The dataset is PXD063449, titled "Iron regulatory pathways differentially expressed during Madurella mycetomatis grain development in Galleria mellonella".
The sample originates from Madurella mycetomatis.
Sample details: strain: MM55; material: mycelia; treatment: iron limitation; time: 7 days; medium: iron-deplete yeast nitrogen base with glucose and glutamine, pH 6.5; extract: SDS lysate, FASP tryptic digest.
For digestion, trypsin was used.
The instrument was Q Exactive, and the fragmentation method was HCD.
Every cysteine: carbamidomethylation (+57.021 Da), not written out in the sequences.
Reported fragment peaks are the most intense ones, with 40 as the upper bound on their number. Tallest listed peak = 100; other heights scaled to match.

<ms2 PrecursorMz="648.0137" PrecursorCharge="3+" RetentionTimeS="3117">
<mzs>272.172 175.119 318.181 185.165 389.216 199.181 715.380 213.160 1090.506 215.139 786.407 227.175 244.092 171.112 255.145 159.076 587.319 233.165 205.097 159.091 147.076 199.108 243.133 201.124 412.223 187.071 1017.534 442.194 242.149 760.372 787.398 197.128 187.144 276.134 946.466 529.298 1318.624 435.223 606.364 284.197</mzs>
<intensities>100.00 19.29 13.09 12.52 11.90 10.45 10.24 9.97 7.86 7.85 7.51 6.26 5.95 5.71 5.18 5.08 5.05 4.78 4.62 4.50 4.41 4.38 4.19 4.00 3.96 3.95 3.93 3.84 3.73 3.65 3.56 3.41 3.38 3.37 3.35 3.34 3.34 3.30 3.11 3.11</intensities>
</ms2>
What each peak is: y1 175.119 | y2 272.172 | y5 587.319 | y7 715.380 | y8 786.407 | b2 213.160 | b3 284.197 | b6 529.298 | y2-NH3 255.145 | a2 185.165 | internal-AS 159.076 | internal-VA 171.112 | internal-GE 187.071 | internal-LI-CO 199.181 | internal-IS 201.124 | internal-LI 227.175 | internal-GGE 244.092
Peptide candidates:
1. IVASTGLISAGGEAGASLDPR (confidence 0.90)
Formula: C82H140N24O30; Theoretical neutral mass: 1941.0167 Da; Mass error: +1.3 ppm; From protein: Ca3427-like PBP 2 domain-containing protein (MMYC01_207227, A0A175VX93); Protein positions: 207-227; Organism: Madurella mycetomatis; Order taken from the database: I1-V2, S4-G6, L7-E13, G15-A16, S17-D19